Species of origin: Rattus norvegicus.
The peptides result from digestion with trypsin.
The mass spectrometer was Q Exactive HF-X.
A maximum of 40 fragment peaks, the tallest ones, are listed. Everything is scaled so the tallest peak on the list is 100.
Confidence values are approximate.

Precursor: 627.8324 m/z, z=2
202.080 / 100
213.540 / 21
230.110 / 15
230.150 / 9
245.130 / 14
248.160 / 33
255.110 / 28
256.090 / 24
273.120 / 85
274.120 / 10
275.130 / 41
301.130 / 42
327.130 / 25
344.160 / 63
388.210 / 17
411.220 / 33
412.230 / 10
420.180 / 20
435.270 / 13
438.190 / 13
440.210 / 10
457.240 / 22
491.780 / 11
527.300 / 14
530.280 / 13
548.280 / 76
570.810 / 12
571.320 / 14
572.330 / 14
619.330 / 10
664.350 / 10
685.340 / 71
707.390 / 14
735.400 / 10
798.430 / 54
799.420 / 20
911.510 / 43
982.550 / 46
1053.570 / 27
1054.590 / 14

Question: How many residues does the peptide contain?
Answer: Number of residues: 11.

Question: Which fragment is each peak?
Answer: 248.16 -> y2, 411.22 -> y3, 548.28 -> y4, 685.34 -> y5, 798.43 -> y6, 911.51 -> y7, 982.55 -> y8, 491.78 -> y8(2+), 1053.57 -> y9, 527.30 -> y9(2+), 570.81 -> y10(2+), 202.08 -> b2, 273.12 -> b3, 344.16 -> b4, 457.24 -> b5, 707.39 -> b7, 230.15 -> y2-H2O, 530.28 -> y4-H2O, 255.11 -> b3-H2O, 256.09 -> b3-NH3, 327.13 -> b4-NH3, 440.21 -> b5-NH3, 619.33 -> precursor-NH3(2+), 301.13 -> internal-HY, 388.21 -> internal-IHH, 435.27 -> internal-ALIH, 438.19 -> internal-HHY

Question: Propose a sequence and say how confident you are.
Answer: NSAALIHHYTK
Confidence in the match: 0.99

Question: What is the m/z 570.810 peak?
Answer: Identity of m/z 570.810: y10(2+) - the last 10 residues (SAALIHHYTK), charge 2+.

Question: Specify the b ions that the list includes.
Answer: b2, b3, b4, b5 and b7.

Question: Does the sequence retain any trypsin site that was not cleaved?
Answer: None present.